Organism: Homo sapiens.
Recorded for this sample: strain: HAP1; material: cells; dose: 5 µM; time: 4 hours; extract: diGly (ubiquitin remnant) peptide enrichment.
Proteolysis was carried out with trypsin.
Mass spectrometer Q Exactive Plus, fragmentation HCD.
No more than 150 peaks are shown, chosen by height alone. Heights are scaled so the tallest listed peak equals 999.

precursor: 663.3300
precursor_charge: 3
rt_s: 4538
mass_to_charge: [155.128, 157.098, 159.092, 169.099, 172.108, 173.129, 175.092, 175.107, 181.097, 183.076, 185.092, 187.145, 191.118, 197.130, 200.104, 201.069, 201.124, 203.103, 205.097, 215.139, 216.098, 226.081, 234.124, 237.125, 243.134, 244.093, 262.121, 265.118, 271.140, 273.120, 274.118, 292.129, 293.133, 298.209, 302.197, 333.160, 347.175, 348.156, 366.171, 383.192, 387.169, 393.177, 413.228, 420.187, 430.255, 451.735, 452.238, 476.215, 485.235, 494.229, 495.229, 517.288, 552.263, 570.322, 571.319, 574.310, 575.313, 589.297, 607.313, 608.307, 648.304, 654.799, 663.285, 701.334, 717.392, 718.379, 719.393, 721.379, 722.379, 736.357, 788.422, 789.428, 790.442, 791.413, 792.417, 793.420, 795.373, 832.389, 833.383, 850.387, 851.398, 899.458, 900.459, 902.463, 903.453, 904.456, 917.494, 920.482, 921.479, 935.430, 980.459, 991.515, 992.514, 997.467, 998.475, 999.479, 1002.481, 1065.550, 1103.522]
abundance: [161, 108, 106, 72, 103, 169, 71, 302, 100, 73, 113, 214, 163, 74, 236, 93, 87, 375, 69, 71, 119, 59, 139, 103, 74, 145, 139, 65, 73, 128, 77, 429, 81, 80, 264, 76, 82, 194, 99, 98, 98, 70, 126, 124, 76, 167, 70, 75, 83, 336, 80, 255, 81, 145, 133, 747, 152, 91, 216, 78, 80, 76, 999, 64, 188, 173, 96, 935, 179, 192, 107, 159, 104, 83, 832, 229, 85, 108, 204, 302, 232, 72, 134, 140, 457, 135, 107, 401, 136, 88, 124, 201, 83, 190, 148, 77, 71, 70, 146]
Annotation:
m/z 155.128: y1
m/z 302.197: y2
m/z 430.255: y3
m/z 517.288: y4
m/z 574.310: y5
m/z 721.379: y6
m/z 792.417: y7
m/z 920.482: y8
m/z 991.515: y9
m/z 203.103: b2
m/z 366.171: b3
m/z 494.229: b4
m/z 607.313: b5
m/z 736.357: b6
m/z 997.467: b8
m/z 413.228: y3-NH3
m/z 902.463: y8-H2O
m/z 903.453: y8-NH3
m/z 451.735: y8-H2O^2
m/z 185.092: b2-H2O
m/z 348.156: b3-H2O
m/z 476.215: b4-H2O
m/z 589.297: b5-H2O
m/z 832.389: b7-H2O
m/z 175.107: a2
m/z 172.108: internal AQ-CO
m/z 200.104: internal AQ
m/z 205.097: internal FG
m/z 215.139: internal IE-CO
m/z 216.098: internal SQ
m/z 234.124: internal NF-CO
m/z 237.125: internal TY-CO
m/z 243.134: internal IE
m/z 244.093: internal EN
m/z 262.121: internal NF
m/z 265.118: internal TY
m/z 271.140: internal AQA
m/z 273.120: internal GSQ
m/z 292.129: internal YQ
m/z 333.160: internal NFA
m/z 347.175: internal FAQ
m/z 393.177: internal TYQ
m/z 420.187: internal FGSQ
m/z 485.235: internal QIEN
m/z 293.133: internal YQ M+1
m/z 452.238: y8-H2O^2 M+1
m/z 495.229: b4 M+1
m/z 575.313: y5 M+1
m/z 722.379: y6 M+1
m/z 793.420: y7 M+1
m/z 904.456: y8-NH3 M+1
m/z 921.479: y8 M+1
m/z 992.514: y9 M+1
m/z 998.475: b8 M+1
m/z 999.479: b8 M+2
Top candidate: TTYQIENFAQAFGSQFK[Label:13C(6)15N(2)] (0.99)
Modified residues: a heavy SILAC label on K17 | Theoretical neutral mass: 1986.9567 Da | Precursor error: +5.8 ppm | Bond coverage: 14 of 16 | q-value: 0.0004 | Source protein: Zinc finger protein 281 (ZNF281, Q9Y2X9) | Protein positions: 824-840 | Organism: Homo sapiens | Measured neutral mass: 1986.968 Da | Residues the ladder does not order: N7-F8